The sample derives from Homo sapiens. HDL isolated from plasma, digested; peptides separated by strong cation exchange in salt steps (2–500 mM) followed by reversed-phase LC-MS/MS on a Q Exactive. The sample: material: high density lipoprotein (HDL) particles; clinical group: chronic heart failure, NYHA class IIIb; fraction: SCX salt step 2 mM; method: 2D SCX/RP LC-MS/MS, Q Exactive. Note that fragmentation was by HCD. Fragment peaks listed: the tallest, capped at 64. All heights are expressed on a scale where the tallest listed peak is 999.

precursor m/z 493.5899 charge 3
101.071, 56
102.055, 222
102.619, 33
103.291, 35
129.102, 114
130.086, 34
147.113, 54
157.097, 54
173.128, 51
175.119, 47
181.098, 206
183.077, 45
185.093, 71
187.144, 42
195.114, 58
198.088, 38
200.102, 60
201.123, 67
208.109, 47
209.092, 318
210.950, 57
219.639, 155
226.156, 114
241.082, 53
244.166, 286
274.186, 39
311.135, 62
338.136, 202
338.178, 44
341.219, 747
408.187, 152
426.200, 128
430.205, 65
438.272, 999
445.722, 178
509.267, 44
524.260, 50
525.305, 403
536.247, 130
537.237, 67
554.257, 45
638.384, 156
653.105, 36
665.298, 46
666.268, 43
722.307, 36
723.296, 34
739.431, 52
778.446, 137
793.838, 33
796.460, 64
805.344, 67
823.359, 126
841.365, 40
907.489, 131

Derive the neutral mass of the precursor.
Take the m/z, subtract 1.00728, multiply what remains by 3, and you get 1477.748 Da.

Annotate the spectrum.
147.11 = y1 | 244.17 = y2 | 341.22 = y3 | 438.27 = y4 | 219.64 = y4^2 | 525.31 = y5 | 638.38 = y6 | 739.43 = y7 | 796.46 = y8 | 426.20 = b4 | 554.26 = b5 | 841.37 = b8 | 129.10 = y1-H2O | 130.09 = y1-NH3 | 226.16 = y2-H2O | 778.45 = y8-H2O | 907.49 = y9-H2O | 208.11 = b2-H2O | 209.09 = b2-NH3 | 338.14 = b3-NH3 | 408.19 = b4-H2O | 536.25 = b5-H2O | 537.24 = b5-NH3 | 665.30 = b6-H2O | 666.27 = b6-NH3 | 722.31 = b7-H2O | 723.30 = b7-NH3 | 823.36 = b8-H2O | 101.07 = a1 | 157.10 = int(SP-CO) | 173.13 = int(LS-CO) | 185.09 = int(SP) | 195.11 = int(PP) | 200.10 = int(AQ) | 201.12 = int(LS) | 102.06 = imm(E)

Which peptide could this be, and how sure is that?
  QPEAQEGTLSPPPK (0.99)

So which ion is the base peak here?
What appears at m/z 438.272 is y4, namely the last 4 residues (PPPK), charge 1+.

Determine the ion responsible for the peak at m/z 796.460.
m/z 796.460 is identified as y8, representing the last 8 residues (GTLSPPPK), charge 1+.

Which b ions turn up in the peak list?
b4, b5 and b8.

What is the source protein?
Apolipoprotein C-IV (APOC4, P55056), residues 28 to 41.